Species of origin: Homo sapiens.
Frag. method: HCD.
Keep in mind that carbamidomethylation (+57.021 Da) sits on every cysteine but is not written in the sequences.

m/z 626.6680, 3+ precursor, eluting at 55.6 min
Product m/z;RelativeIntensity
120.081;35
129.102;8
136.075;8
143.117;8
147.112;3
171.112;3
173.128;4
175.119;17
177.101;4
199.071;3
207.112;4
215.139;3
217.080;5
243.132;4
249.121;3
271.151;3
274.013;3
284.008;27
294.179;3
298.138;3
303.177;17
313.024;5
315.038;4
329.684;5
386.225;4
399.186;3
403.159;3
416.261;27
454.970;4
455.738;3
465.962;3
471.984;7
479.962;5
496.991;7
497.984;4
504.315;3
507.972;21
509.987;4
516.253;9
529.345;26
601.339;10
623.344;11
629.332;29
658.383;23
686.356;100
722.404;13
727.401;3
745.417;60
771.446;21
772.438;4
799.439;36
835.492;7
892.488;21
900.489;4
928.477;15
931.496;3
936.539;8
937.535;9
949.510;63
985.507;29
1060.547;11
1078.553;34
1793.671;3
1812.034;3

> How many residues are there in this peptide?
It has 17 residues.

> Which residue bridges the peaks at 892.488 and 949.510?
Subtraction gives 57.022, which matches the residue mass of glycine (G) (57.021).

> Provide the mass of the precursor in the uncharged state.
Neutral mass: 1876.982 Da; formula: (m/z − 1.00728) × 3.

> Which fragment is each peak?
ion	m/z
y1 +R	175.119
y2 +Q	303.177
y3 +I	416.261
y4 +L	529.345
y5 +E	658.383
y6 +S	745.417
y7 +F	892.488
y8 +G	949.510
y9 +E	1078.553
y8-H2O	931.496
y9-H2O	1060.547
int. GI-CO	143.117
int. GI	171.112
int. SE-H2O	199.071
int. IE-CO	215.139
int. SE	217.080
int. IE	243.132
immonium F	120.081

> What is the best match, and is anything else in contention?
DRSTGIGIEGFSELIQR
Match probability: 90%

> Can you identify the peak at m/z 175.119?
The peak at m/z 175.119 belongs to y1, i.e. the last residue (R), charge 1+.

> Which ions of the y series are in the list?
y1, y2, y3, y4, y5, y6, y7, y8 and y9.